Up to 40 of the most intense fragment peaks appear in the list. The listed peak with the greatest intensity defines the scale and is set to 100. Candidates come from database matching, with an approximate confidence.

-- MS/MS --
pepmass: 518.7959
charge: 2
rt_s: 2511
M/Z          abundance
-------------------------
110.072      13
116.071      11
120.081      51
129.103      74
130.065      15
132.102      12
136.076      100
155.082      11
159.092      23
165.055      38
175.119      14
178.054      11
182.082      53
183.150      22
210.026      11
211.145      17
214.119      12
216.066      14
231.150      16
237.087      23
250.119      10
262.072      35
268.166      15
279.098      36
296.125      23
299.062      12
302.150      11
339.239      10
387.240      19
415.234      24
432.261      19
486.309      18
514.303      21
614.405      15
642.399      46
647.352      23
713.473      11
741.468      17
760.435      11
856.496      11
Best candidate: KVFGPLVNY (confidence 0.99)
Mods: none; Molecular formula: C51H77N11O12; Theoretical neutral mass: 1035.5753 Da; Precursor error: +1.9 ppm; Intensity explained: 50%; Bonds covered: 4 of 8; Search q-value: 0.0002; Precursor neutral mass: 1035.577 Da
Assignments: imm. F (120.08), imm. Y (136.08), int(GP) (155.08), y1 (182.08), b2-NH3 (211.15), int(VN) (214.12), int(GPL) (268.17), y2-NH3 (279.10), y2 (296.13), int(FGP) (302.15), b4-NH3 (415.23), b4 (432.26), a6 (614.41), b6 (642.40), a7 (713.47), b7 (741.47)

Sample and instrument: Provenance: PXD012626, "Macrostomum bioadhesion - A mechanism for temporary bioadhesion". The biological material was derived from Macrostomum lignano. Recorded for this sample: strain: DV1; material: tail tissue; extract: deglycosylated. Protease used: Lys-N. Instrument and fragmentation method: Q Exactive, HCD.